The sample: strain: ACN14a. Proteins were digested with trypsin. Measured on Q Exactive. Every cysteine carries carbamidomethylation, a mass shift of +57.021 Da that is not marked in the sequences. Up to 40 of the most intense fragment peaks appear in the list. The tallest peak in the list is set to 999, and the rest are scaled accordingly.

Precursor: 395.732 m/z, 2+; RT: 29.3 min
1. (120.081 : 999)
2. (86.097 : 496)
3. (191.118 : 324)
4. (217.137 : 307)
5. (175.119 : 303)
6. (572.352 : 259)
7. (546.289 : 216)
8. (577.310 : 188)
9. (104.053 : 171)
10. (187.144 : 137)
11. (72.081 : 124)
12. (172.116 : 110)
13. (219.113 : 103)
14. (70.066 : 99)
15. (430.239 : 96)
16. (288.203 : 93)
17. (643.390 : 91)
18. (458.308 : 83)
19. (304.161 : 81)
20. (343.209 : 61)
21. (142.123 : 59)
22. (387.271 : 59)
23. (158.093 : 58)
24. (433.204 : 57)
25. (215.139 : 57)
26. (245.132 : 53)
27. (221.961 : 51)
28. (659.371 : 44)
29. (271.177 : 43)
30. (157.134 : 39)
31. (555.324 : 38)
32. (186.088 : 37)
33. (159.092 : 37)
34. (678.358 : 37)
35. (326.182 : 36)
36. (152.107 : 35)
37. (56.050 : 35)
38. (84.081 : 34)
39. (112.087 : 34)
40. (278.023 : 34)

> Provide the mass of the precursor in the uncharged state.
M = (m/z − 1.00728) × 2 = 789.449 Da.

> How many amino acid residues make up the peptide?
Residue count: 7.

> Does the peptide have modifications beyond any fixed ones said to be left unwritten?
The answer is no.

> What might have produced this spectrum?
FANAVLR (prob. 99%)

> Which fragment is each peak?
72.08 is Imm-V | 86.10 is Imm-L/I | 112.09 is Imm-R-NH3 | 120.08 is Imm-F | 158.09 is y1-NH3 | 175.12 is y1 | 186.09 is int AN | 191.12 is a2 | 219.11 is b2 | 271.18 is y2-NH3 | 288.20 is y2 | 387.27 is y3 | 458.31 is y4 | 555.32 is y5-NH3 | 572.35 is y5 | 643.39 is y6
Probable second peptide in the scan: LTFSPAR (2+, m/z 396.22): 215.14 is b2 | 343.21 is y3 | 430.24 is y4 | 546.29 is b5 | 577.31 is y5 | 678.36 is y6